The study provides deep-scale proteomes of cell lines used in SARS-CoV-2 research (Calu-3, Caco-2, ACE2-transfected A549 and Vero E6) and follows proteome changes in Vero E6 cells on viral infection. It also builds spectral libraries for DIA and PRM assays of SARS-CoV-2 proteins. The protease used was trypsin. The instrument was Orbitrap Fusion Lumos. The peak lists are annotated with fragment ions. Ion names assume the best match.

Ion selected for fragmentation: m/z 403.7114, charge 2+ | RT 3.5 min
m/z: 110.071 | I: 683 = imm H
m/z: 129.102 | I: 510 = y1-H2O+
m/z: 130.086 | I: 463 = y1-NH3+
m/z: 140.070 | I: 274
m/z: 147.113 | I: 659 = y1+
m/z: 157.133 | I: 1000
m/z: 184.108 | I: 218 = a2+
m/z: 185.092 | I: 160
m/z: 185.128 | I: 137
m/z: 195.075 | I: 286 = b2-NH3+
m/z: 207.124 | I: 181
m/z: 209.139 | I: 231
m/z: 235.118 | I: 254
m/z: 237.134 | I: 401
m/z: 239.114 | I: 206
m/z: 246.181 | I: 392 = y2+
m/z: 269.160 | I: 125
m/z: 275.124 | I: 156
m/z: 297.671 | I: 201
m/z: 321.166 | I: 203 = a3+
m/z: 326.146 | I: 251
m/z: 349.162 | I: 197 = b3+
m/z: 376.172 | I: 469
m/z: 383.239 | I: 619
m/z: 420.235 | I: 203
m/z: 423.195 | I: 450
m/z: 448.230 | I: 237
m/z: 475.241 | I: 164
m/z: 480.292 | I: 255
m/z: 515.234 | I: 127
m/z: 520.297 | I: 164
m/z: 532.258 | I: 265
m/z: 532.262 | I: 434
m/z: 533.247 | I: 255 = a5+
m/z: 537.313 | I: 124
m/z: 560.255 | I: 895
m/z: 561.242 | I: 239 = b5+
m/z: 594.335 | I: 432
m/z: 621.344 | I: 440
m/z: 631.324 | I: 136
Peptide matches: {"NPHPDVK": "favoured, 75%", "something else": "outside chance, 25%"}
Measured neutral mass: 805.408 Da